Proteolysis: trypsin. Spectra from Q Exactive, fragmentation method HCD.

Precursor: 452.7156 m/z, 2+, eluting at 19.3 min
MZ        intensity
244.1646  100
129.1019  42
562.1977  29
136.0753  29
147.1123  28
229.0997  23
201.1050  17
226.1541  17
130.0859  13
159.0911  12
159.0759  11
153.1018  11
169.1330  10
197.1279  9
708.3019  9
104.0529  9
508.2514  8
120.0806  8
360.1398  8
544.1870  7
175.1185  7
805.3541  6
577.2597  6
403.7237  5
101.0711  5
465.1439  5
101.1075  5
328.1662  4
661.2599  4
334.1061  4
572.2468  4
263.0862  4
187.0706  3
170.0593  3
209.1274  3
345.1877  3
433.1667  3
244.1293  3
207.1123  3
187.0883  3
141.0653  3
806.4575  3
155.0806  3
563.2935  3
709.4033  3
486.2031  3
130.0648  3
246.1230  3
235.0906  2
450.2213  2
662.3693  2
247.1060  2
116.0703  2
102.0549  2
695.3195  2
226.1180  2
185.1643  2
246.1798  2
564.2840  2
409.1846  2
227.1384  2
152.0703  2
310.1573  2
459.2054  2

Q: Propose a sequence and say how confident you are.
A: VPMMSDPK
P(correct): 0.99

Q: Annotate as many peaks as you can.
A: 147.1123 = y1, 244.1646 = y2, 577.2597 = y5, 708.3019 = y6, 805.3541 = y7, 197.1279 = b2, 328.1662 = b3, 459.2054 = b4, 661.2599 = b6, 129.1019 = y1-H2O, 130.0859 = y1-NH3, 226.1541 = y2-H2O, 227.1384 = y2-NH3, 310.1573 = b3-H2O, 169.1330 = a2, 334.1061 = internal-MSD, 360.1398 = internal-PMM, 465.1439 = internal-MMSD, 562.1977 = internal-PMMSD, 101.1075 = imm K, 104.0529 = imm M

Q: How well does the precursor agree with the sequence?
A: We calculate m/z 452.7170, so the error is -3.1 ppm.